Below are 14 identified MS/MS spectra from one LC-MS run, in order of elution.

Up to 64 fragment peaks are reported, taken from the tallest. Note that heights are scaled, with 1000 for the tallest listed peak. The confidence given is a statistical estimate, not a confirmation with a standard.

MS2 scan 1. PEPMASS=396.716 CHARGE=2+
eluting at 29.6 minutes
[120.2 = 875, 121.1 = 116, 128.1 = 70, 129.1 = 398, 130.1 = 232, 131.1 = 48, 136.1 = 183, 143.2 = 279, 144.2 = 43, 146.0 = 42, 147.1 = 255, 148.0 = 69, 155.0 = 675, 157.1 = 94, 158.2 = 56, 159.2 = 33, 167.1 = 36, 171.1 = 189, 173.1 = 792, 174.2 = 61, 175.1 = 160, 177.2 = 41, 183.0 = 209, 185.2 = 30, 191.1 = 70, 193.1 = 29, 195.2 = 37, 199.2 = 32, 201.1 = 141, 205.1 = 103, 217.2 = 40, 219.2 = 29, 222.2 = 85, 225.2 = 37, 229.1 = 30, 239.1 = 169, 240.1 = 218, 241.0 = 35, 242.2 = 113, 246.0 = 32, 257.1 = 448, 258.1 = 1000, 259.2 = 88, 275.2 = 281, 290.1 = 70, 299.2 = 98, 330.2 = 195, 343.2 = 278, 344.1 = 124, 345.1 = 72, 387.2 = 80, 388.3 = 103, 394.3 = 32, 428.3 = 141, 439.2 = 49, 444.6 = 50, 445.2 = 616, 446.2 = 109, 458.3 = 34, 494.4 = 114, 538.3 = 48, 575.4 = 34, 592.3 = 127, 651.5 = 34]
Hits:
  EAFGIQK 0.99
Chemical formula: C36H57N9O11 | Taxon: Mycolicibacterium smegmatis
Interpreted peaks:
120.2 imm(F)
129.1 y1-H2O
147.1 y1
173.1 a2
183.0 b2-H2O
201.1 b2
257.1 y2-H2O
258.1 y2-NH3
275.2 y2
330.2 b3-H2O
387.2 b4-H2O
388.3 y3
428.3 y4-NH3
445.2 y4
446.2 y4 M+1
575.4 y5-NH3
592.3 y5

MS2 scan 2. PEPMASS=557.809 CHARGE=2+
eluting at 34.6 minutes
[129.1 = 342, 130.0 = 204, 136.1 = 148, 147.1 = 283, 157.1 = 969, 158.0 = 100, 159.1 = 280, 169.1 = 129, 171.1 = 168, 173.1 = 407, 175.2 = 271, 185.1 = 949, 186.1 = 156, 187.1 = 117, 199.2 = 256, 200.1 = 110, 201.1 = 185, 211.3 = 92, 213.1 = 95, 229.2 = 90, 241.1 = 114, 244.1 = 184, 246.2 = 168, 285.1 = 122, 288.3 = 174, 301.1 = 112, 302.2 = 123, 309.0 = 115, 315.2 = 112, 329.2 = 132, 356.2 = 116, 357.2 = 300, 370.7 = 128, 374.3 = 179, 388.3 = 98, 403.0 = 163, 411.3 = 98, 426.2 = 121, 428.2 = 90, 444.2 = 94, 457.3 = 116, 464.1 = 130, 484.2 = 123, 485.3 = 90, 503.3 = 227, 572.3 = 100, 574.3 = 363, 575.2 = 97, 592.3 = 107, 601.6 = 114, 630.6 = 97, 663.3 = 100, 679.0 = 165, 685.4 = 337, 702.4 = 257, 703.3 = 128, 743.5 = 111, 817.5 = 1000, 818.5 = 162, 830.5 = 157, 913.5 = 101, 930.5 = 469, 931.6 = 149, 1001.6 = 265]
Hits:
  LAIDQAEQVK 0.99
Chemical formula: C48H83N13O17 | Taxon: Mycolicibacterium smegmatis
Interpreted peaks:
129.1 y1-H2O
147.1 y1
157.1 a2
185.1 b2
246.2 y2
374.3 y3
503.3 y4
574.3 y5
575.2 y5 M+1
685.4 y6-NH3
702.4 y6
703.3 y6 M+1
817.5 y7
818.5 y7 M+1
913.5 y8-NH3
930.5 y8
931.6 y8 M+1
1001.6 y9

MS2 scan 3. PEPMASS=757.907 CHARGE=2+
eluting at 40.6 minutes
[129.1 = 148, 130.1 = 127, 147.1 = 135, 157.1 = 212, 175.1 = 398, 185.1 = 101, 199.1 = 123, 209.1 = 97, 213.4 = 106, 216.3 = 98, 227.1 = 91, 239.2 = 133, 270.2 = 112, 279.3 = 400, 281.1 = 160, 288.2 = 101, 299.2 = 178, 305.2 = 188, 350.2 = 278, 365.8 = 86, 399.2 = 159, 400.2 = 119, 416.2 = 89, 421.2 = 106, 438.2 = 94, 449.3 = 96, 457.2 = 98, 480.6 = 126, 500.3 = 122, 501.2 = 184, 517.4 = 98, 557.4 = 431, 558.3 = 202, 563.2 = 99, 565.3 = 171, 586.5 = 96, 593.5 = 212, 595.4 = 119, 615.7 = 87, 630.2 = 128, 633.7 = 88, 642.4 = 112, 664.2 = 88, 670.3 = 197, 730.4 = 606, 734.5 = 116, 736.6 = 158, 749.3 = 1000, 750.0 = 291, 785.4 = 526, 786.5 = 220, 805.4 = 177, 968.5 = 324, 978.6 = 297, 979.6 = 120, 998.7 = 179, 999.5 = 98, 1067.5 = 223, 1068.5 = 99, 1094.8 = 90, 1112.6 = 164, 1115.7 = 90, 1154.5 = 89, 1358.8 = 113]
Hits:
  RVFPAVDVNPSGTR 0.99
Chemical formula: C66H107N21O20 | Taxon: Mycolicibacterium smegmatis
Interpreted peaks:
129.1 a1
157.1 y1-H2O
175.1 y1
239.2 b2-NH3
365.8 y7 2+
500.3 b4
517.4 y5
642.4 a6
670.3 b6
730.4 y7
749.3 prec-H2O 2+
785.4 b7
786.5 b7 M+1
998.7 b9
999.5 b9 M+1
1112.6 y11
1358.8 y13

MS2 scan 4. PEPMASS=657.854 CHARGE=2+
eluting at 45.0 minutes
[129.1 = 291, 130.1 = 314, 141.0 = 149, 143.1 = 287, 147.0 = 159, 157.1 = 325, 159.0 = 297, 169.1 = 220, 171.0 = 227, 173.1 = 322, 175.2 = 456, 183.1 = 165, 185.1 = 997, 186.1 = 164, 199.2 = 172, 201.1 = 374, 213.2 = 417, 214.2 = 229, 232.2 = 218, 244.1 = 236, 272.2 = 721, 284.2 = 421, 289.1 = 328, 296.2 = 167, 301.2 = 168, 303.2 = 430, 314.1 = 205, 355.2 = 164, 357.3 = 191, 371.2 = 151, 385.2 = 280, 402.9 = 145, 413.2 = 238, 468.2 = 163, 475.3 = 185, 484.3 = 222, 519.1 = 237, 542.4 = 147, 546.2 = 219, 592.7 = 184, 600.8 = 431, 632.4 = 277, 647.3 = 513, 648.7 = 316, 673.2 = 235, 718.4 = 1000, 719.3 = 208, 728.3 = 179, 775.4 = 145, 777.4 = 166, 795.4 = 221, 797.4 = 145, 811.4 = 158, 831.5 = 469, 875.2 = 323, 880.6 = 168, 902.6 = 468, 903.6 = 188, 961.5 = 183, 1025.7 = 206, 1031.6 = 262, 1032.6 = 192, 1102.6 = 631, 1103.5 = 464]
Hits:
  VIAEAIATAGDAGR 0.99
Chemical formula: C55H95N17O20 | Taxon: Mycolicibacterium smegmatis
Interpreted peaks:
157.1 y1-H2O
175.2 y1
185.1 a2
213.2 b2
232.2 y2
284.2 b3
303.2 y3
413.2 b4
475.3 y5
484.3 b5
546.2 y6
647.3 y7
648.7 prec-H2O 2+
718.4 y8
719.3 y8 M+1
831.5 y9
902.6 y10
903.6 y10 M+1
1031.6 y11
1032.6 y11 M+1
1102.6 y12
1103.5 y12 M+1

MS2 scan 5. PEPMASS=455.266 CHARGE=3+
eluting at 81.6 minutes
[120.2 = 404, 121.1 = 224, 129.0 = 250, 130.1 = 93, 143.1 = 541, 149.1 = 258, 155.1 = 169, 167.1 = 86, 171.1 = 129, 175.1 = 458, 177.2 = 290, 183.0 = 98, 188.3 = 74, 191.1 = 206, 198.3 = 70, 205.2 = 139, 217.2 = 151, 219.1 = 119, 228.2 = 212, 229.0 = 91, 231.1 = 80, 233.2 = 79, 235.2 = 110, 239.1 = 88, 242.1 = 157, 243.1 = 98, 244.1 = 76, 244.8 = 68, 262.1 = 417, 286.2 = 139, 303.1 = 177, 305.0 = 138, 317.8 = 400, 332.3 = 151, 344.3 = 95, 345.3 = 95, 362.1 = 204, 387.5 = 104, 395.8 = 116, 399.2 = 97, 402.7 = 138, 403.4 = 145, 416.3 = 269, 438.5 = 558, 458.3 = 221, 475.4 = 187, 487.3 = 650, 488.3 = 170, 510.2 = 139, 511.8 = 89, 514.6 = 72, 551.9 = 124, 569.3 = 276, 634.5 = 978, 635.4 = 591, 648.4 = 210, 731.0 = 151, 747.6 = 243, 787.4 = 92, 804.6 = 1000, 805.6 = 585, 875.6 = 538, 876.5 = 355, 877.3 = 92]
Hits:
  GGLGGFAGLFALKR 0.99
Chemical formula: C64H102N18O15 | Taxon: Mycolicibacterium smegmatis
Interpreted peaks:
120.2 imm(F)
175.1 y1
228.2 b3
303.1 y2
317.8 y5 2+
402.7 y7 2+
416.3 y3
438.5 y8 2+
487.3 y4
488.3 y4 M+1
511.8 y9 2+
634.5 y5
747.6 y6
804.6 y7
805.6 y7 M+1
875.6 y8
876.5 y8 M+1

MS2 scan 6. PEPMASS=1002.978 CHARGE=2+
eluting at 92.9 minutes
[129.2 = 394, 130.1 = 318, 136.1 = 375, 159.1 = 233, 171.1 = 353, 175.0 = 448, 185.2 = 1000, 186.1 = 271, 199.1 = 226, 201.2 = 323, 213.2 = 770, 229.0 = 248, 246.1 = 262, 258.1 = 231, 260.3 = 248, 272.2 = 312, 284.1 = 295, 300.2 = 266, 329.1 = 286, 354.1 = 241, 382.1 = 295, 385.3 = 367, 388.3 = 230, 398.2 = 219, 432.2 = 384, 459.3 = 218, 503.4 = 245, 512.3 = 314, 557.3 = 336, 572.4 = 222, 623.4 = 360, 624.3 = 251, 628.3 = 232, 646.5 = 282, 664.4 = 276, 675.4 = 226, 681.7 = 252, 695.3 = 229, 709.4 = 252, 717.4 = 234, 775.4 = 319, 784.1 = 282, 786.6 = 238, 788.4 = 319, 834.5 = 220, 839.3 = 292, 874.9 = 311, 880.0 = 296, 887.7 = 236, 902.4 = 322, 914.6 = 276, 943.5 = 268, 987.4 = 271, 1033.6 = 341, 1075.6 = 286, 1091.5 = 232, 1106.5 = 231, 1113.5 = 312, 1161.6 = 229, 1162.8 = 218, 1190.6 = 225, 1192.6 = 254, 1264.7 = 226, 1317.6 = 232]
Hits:
  MNSTPFHDLDAYLDLPR 0.90
Chemical formula: C89H133N23O28S | Taxon: Mycolicibacterium smegmatis
Interpreted peaks:
136.1 imm(Y)
175.0 y1
229.0 b2-NH3
246.1 b2
272.2 y2
385.3 y3
664.4 y11 2+
786.6 y13 2+
1075.6 y9
1190.6 y10

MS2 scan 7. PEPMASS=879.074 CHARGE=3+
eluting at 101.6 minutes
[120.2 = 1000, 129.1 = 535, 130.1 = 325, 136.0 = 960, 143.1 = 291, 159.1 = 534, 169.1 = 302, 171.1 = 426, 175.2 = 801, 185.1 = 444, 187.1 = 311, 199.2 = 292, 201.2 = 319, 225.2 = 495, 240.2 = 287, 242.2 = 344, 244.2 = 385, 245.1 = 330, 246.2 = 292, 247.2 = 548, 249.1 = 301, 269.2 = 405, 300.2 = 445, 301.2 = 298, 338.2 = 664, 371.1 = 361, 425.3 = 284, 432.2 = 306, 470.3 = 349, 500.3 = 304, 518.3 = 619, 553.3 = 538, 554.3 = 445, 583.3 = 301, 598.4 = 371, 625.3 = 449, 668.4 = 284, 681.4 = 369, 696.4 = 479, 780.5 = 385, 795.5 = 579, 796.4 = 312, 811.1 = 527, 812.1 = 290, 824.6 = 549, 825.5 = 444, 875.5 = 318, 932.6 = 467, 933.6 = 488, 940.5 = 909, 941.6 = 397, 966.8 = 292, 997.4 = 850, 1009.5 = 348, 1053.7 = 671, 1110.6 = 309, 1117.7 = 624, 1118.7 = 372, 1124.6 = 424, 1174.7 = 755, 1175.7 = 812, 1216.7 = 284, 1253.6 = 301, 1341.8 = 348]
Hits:
  QGDPGSSVFFSSWEDDVVAAHLER 0.90
Chemical formula: C116H167N31O40 | Taxon: Mycolicibacterium smegmatis
Interpreted peaks:
120.2 imm(F)
159.1 imm(W)
175.2 y1
554.3 y4
625.3 y5
696.4 y6
795.5 y7
796.4 y7 M+1
875.5 b9
1009.5 y9
1124.6 y10
1216.7 y22-H2O 2+
1253.6 y11

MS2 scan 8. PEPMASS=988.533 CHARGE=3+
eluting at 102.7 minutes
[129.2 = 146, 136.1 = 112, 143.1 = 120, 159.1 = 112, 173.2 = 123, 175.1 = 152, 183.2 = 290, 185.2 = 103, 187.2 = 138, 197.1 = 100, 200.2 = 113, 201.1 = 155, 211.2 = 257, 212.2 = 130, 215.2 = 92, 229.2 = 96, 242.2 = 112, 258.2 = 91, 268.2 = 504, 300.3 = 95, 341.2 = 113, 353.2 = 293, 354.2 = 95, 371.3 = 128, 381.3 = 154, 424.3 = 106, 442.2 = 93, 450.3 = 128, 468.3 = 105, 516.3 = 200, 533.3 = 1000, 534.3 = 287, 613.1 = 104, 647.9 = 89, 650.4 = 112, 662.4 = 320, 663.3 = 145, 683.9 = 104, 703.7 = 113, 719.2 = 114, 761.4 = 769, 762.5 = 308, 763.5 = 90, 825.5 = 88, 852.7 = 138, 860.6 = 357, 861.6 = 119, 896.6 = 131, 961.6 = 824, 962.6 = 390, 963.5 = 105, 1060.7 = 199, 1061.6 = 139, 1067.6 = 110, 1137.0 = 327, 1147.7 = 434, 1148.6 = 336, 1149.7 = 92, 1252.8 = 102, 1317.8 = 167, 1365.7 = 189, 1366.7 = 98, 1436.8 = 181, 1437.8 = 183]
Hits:
  AAVEGLSGSLHTELAPLGISVTVVEPGGFR 0.99
Chemical formula: C132H215N35O42 | Taxon: Mycolicibacterium smegmatis
Interpreted peaks:
143.1 b2
175.1 y1
242.2 b3
353.2 b4-H2O
354.2 b4-H2O M+1
371.3 b4
381.3 y7 2+
516.3 y5-NH3
533.3 y5
534.3 y5 M+1
662.4 y6
663.3 y6 M+1
719.2 b15 2+
761.4 y7
762.5 y7 M+1
852.7 b18 2+
860.6 y8
861.6 y8 M+1
961.6 y9
962.6 y9 M+1
1060.7 y10
1061.6 y10 M+1
1147.7 y11
1148.6 y11 M+1
1252.8 b13
1317.8 y13
1365.7 b14
1366.7 b14 M+1
1436.8 b15

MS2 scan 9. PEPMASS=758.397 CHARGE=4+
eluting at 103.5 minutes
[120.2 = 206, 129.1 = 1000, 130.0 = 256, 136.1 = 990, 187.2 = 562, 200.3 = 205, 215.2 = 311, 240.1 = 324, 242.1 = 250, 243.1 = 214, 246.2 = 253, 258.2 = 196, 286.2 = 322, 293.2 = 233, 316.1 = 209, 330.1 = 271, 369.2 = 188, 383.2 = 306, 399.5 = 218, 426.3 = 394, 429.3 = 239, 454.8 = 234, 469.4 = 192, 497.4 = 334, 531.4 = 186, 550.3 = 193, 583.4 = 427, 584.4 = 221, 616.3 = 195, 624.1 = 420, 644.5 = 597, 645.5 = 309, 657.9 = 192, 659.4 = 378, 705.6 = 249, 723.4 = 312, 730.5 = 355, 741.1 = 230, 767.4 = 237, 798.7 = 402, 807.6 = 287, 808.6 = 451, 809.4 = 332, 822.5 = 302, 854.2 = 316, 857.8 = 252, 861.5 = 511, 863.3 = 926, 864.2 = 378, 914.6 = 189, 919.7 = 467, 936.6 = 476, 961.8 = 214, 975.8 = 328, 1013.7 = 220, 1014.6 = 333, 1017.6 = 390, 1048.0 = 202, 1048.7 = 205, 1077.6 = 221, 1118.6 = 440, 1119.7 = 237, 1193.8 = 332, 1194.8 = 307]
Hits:
  KALIAFYEEQIEDAYKTGVMFSLHVK 0.99
Chemical formula: C141H216N32O40S | Taxon: Mycolicibacterium smegmatis
Interpreted peaks:
120.2 imm(F)
129.1 y1-H2O
136.1 imm(Y)
200.3 b2
246.2 y2
383.2 y3
426.3 b4
497.4 b5
583.4 y5
624.1 y11 2+
644.5 b6
645.5 b6 M+1
705.6 y12 2+
730.5 y6
741.1 y13 2+
798.7 y14 2+
807.6 b7
861.5 y7
919.7 y16 2+
936.6 b8
1017.6 y9
1048.0 y18 2+
1118.6 y10
1119.7 y10 M+1

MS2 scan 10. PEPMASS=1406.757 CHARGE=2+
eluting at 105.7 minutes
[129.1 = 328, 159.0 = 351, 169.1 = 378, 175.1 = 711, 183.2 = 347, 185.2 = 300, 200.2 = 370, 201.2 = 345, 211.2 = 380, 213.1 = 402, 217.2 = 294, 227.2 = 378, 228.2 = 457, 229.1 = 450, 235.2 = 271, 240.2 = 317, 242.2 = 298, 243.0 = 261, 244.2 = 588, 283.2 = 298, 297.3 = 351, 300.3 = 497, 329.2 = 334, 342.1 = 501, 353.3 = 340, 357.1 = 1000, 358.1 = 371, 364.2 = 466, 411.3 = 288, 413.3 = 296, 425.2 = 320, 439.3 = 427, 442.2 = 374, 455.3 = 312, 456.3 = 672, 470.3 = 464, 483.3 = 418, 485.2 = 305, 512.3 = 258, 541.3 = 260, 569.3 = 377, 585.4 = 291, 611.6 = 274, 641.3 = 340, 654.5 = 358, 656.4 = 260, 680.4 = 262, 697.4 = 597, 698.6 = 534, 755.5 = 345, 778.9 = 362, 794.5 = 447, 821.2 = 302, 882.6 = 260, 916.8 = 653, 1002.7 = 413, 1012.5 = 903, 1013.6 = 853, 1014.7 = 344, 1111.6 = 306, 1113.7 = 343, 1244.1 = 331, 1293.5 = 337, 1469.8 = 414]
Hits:
  LDGALVELGLPEHPMEVPAFPLLAQR 0.90
Chemical formula: C129H206N32O36S | Taxon: Mycolicibacterium smegmatis
Interpreted peaks:
175.1 y1
211.2 b2-H2O
357.1 b4
442.2 a5
470.3 b5
541.3 a6
569.3 b6
680.4 y6-NH3 or b7-H2O
697.4 y6
1012.5 y9
1111.6 y10

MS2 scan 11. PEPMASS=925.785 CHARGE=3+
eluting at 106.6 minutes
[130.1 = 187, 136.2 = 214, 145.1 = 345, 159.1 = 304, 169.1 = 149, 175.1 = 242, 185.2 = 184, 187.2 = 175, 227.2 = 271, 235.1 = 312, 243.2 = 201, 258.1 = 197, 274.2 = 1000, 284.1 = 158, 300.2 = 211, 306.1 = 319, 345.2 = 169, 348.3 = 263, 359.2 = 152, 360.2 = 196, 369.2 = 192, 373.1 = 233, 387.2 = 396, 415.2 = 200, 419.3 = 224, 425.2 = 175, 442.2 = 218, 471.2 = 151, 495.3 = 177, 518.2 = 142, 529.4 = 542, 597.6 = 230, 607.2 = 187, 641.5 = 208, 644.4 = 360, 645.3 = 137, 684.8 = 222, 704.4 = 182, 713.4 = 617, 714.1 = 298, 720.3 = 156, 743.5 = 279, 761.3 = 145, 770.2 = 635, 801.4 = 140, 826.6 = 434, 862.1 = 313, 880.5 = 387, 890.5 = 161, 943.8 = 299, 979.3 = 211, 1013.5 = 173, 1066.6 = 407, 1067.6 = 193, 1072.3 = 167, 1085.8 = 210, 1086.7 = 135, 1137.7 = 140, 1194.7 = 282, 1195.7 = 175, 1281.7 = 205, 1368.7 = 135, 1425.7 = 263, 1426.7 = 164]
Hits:
  SGELMDWAYALIGSSGAGEHVDLAAVR 0.99
Chemical formula: C121H187N33O40S | Taxon: Mycolicibacterium smegmatis
Interpreted peaks:
136.2 imm(Y)
145.1 b2
159.1 imm(W)
175.1 y1
274.2 b3 or y2
345.2 y3
359.2 a4
369.2 b4-H2O
387.2 b4
518.2 b5
529.4 y5
641.5 y13 2+
644.4 y6
645.3 y6 M+1
684.8 y14 2+
704.4 b13 2+ or y15-H2O 2+
713.4 y15 2+
743.5 y7
770.2 y16 2+
801.4 b7-H2O
826.6 y17 2+
862.1 y18 2+
880.5 y8
890.5 b8
943.8 y19 2+
979.3 y20 2+
1066.6 y10
1067.6 y10 M+1
1072.3 y21 2+
1137.7 y11
1194.7 y12
1195.7 y12 M+1
1281.7 y13
1368.7 y14
1425.7 y15
1426.7 y15 M+1

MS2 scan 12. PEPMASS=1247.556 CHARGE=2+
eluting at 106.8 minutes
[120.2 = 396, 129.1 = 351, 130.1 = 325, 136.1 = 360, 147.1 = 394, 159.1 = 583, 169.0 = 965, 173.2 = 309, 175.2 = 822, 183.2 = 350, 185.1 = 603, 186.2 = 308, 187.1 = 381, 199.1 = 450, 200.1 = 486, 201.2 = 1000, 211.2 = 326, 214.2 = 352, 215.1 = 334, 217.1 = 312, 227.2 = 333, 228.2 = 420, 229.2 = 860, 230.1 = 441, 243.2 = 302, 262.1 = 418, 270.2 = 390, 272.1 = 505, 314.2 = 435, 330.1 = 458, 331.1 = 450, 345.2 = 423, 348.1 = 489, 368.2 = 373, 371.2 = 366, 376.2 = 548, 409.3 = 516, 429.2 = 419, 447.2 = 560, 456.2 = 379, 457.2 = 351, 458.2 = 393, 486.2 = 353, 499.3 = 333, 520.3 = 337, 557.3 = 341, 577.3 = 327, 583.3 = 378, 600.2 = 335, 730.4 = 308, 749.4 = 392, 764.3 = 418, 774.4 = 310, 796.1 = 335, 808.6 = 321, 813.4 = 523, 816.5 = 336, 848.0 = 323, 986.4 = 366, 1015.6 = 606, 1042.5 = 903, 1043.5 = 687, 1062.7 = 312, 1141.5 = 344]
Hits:
  DLFAEGDLYAEEVGGDFAGEAYR 0.90
Chemical formula: C111H156N26O40 | Taxon: Mycolicibacterium smegmatis
Interpreted peaks:
120.2 imm(F)
136.1 imm(Y)
175.2 y1
201.2 a2
211.2 b2-H2O
229.2 b2
376.2 b3
409.3 y3
447.2 b4
730.4 b7-H2O
813.4 y7
1042.5 y10
1043.5 y10 M+1
1141.5 y11

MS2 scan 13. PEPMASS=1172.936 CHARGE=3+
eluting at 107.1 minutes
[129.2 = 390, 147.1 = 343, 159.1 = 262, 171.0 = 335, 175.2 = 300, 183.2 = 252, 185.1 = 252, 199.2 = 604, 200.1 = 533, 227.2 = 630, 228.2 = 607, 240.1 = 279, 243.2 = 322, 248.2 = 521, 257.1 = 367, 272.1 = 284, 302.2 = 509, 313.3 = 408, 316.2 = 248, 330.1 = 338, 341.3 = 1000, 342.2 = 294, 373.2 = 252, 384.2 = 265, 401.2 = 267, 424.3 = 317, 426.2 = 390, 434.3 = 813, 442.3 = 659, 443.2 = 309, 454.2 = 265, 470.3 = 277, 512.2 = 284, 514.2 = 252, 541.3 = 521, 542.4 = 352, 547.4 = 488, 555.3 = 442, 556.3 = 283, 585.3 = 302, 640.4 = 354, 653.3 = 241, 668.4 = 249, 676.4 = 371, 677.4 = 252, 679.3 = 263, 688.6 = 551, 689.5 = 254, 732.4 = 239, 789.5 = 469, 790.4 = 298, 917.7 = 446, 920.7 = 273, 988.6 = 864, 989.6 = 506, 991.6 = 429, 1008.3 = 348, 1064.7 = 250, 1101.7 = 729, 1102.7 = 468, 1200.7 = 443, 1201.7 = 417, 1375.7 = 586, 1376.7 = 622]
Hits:
  LLNLGNATGHPSFVMSNSFSNQVIAQIELWTK 0.90
Chemical formula: C158H246N42O47S | Taxon: Mycolicibacterium smegmatis
Interpreted peaks:
129.2 y1-H2O
147.1 y1
159.1 imm(W)
199.2 a2
227.2 b2
248.2 y2
313.3 a3
341.3 b3
434.3 y3
454.2 b4
547.4 y4
668.4 a7
676.4 y5
789.5 y6
790.4 y6 M+1
917.7 y7
988.6 y8
989.6 y8 M+1
991.6 b10
1101.7 y9
1102.7 y9 M+1
1200.7 y10
1201.7 y10 M+1

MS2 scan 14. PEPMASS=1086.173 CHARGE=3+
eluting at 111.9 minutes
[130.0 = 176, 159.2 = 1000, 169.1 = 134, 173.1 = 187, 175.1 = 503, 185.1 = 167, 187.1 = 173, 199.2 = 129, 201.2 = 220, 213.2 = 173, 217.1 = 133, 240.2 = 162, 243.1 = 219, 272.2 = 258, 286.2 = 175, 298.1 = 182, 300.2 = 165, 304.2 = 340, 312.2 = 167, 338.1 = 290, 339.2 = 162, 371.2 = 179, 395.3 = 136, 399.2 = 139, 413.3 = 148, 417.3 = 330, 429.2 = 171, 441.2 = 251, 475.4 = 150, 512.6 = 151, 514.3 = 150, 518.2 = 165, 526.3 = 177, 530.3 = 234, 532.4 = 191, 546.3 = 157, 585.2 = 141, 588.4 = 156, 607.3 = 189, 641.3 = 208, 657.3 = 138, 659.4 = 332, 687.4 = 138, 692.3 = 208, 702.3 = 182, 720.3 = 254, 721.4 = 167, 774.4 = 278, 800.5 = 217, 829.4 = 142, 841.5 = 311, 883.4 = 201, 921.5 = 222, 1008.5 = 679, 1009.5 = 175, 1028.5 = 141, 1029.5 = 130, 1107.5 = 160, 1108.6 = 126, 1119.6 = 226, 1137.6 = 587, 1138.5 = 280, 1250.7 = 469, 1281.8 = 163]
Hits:
  EGVASYLPDIDTEETAEWLESFDELLER 0.99
Chemical formula: C144H214N32O54 | Taxon: Mycolicibacterium smegmatis
Interpreted peaks:
159.2 imm(W)
169.1 b2-H2O
175.1 y1
187.1 b2
286.2 b3
304.2 y2
417.3 y3
530.3 y4
607.3 b6
659.4 y5
702.3 b7-H2O
720.3 b7
774.4 y6
921.5 y7
1008.5 y8
1009.5 y8 M+1
1119.6 y9-H2O
1137.6 y9
1138.5 y9 M+1
1250.7 y10

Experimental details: Derived from Mycolicibacterium smegmatis. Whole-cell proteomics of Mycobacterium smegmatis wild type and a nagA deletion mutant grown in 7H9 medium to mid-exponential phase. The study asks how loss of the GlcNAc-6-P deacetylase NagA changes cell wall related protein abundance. Conditions of this sample: material: whole cells; medium: Middlebrook 7H9; time: mid-exponential phase (OD600 0.8); genotype: wild type. Protein digestion was performed with trypsin. Acquisition instrument: Orbitrap Fusion. Fragment masses are of low resolution, good to about 0.5 m/z.